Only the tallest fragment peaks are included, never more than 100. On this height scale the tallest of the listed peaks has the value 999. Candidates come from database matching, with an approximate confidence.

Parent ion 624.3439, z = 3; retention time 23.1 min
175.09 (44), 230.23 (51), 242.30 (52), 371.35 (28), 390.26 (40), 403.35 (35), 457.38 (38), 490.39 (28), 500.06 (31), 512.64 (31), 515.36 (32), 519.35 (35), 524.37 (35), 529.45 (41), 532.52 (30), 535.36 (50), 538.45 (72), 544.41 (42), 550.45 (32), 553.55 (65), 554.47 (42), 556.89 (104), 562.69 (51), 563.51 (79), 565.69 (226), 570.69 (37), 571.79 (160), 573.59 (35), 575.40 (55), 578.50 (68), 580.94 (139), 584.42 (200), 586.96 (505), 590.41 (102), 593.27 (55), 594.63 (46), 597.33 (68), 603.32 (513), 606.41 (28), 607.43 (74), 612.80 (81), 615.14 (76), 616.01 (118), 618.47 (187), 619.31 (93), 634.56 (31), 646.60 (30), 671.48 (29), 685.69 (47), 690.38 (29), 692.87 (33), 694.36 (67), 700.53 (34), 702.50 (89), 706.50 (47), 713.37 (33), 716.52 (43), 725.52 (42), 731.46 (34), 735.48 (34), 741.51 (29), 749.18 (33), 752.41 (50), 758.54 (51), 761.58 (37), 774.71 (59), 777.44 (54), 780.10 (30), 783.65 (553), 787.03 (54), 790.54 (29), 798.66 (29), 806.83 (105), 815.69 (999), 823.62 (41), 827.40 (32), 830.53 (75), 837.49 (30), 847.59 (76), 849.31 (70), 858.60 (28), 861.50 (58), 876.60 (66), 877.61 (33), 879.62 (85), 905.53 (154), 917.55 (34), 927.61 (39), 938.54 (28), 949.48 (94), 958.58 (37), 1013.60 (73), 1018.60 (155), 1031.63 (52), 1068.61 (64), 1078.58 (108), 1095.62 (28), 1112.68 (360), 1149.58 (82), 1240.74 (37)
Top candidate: IKGGQM[+15.9949]KPGQQVTVIDR, secure
Mass error: +0.2 ppm | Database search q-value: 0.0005 | Observed mass: 1870.010 Da | Order not shown by the fragments: Q5-M6, P8-G9, T13-V14, I15-D16
Ion assignments:
175.09 y1
242.30 b2
403.35 y3
556.89 y10^2
580.94 y16-18^3
586.96 y16^3
603.32 y5
618.47 precursor-18^3
702.50 y6
741.51 b7-18
758.54 y13^2
787.03 y14^2
806.83 y15-18^2 or y15-17^2
815.69 y15^2
830.53 y7
879.62 y16^2
958.58 y8
1112.68 y10
1240.74 y11

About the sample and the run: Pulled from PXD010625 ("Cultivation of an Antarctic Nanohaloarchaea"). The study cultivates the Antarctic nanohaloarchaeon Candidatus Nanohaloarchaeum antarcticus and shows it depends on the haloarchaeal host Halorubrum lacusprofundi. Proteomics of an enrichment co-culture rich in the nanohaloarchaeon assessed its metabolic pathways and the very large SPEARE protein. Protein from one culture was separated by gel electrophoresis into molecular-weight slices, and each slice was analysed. Sample details: run type: fraction series; organism: Candidatus Nanohaloarchaeum antarcticus with Halorubrum lacusprofundi (enrichment co-culture); material: cells (whole cell protein extract); extract: SDS-PAGE gel slice, in-gel trypsin digest; fraction: gel slice 52-95 kDa. Protease: trypsin. Instrument: Orbitrap Fusion Lumos. Low-resolution MS/MS; allow 0.5 m/z on fragment masses.